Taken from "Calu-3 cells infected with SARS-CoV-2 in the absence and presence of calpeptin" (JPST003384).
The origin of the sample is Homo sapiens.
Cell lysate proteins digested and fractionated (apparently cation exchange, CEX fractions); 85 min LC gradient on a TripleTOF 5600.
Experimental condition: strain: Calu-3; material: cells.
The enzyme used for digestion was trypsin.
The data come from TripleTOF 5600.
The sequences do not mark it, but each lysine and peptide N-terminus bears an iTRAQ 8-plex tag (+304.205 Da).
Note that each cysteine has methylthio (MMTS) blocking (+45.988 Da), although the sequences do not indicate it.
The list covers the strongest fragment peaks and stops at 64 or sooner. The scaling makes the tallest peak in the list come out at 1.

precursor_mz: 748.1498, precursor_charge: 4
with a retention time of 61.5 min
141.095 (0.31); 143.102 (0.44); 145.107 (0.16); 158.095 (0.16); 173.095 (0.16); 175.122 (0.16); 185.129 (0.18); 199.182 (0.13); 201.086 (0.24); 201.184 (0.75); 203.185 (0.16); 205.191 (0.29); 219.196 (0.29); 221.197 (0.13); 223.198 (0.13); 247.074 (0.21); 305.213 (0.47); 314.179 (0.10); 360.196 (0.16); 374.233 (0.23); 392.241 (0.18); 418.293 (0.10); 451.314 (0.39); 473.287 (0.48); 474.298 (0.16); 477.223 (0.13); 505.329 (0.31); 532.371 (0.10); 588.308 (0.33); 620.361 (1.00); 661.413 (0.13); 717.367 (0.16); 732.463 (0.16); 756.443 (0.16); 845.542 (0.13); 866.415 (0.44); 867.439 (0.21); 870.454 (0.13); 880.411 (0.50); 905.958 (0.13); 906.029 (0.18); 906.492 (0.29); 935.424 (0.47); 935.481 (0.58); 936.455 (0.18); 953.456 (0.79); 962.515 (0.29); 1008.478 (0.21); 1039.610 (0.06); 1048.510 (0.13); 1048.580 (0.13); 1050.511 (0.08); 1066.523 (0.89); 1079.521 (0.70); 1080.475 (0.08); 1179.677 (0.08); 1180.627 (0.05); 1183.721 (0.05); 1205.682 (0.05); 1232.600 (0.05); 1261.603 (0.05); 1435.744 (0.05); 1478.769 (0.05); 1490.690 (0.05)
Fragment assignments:
y1 175.122
y3 360.196
y4 473.287
y5 588.308
y7 880.411
y8 1008.478
y9 1079.521
y12²⁺ 870.454
y14²⁺ 962.515
b1 392.241
b2 505.329
b3 620.361
b5 866.415
b6 953.456
b7 1066.523
b11 1478.769
y1-NH3 158.095
b7-H2O 1048.510
int(IA) 185.129
int(AE) 201.086
int(DM) 247.074
int(VK) 532.371
int(EVK) 661.413
whole tag 305.213
Peptide: SLDMDSIIAEVKAQYEDIANR - high
Mods: only the fixed ones | Precursor mass error: +0.4 ppm | Bonds covered: 15 of 20 | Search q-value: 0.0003 | Protein: Keratin, type II cytoskeletal 8 (KRT8, P05787) | Location: 253-273 | Organism: Homo sapiens | Observed mass: 2988.570 Da